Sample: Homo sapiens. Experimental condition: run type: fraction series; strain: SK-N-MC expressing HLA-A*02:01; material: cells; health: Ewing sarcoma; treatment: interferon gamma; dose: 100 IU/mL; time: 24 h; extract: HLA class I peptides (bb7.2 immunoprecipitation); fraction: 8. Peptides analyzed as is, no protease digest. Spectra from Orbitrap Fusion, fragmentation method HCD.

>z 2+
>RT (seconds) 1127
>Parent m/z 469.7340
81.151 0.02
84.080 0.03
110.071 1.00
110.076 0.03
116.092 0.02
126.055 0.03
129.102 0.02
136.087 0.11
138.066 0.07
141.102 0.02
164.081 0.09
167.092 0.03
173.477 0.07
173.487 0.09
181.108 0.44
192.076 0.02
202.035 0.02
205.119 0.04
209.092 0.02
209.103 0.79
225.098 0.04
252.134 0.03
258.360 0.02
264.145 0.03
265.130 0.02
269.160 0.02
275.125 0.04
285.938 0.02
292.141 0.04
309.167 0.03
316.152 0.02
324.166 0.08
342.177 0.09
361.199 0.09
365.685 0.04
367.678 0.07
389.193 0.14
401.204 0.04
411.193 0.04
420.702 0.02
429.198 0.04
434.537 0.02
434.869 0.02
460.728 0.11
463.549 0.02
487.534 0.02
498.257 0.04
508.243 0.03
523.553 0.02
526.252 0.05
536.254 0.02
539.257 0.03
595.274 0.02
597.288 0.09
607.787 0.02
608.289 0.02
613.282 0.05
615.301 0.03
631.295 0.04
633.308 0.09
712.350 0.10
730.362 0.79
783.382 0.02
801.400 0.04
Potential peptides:
  HAPPGHHSV (high)
PTMs: none
Monoisotopic mass: 937.4518 Da
Precursor mass error: +1.7 ppm
Explained intensity: 77%
Organism: Homo sapiens
Measured neutral mass: 937.453 Da
Fragment matches: 110.07 = immonium H, 209.10 = b2, 730.36 = y7, 181.11 = a2, 389.19 = int(PPGH), 460.73 = parent-18^2, 712.35 = y7-18, 597.29 = b6, 633.31 = y6, 342.18 = y3, 324.17 = y3-18, 367.68 = b7^2, 526.25 = int(PPGHH), 613.28 = int(PPGHHS), 429.20 = int(PGHH), 275.13 = int(HH), 411.19 = b8^2, 292.14 = int(PGH), 225.10 = int(HS), 365.69 = y7^2, 401.20 = y8^2, 205.12 = y2, 801.40 = y8, 252.13 = int(PPG), 615.30 = y6-18, 536.25 = y5, 783.38 = y8-18